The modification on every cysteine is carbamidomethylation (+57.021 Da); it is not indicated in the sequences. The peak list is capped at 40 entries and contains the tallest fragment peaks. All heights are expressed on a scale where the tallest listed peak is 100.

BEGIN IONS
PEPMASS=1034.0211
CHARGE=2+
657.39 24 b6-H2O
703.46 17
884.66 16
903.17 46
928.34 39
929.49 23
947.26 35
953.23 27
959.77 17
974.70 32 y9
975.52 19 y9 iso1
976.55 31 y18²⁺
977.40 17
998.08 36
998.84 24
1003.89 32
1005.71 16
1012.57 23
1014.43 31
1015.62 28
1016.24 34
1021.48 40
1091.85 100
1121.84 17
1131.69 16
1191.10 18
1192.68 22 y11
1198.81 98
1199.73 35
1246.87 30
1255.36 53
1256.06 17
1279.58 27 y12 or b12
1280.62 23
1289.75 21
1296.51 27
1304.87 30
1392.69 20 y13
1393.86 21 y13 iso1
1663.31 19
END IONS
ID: DLM[Oxidation]VTVLSAM[Oxidation]GEEQISAIK (0.90)
Chemical formula: C87H151N21O32S2
Theoretical neutral mass: 2066.0275 Da
Share of listed intensity explained: 16%
Cleavages seen: 4 of 18
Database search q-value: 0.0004
Species: Ceratopteris richardii

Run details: The sample was taken from Ceratopteris richardii. Conditions of this sample: run type: fraction series; material: frond extract; extract: native extract, size exclusion chromatography. The digestion used trypsin. Measured on Orbitrap Fusion. Fragments were measured at unit resolution, so match them within 0.5 m/z.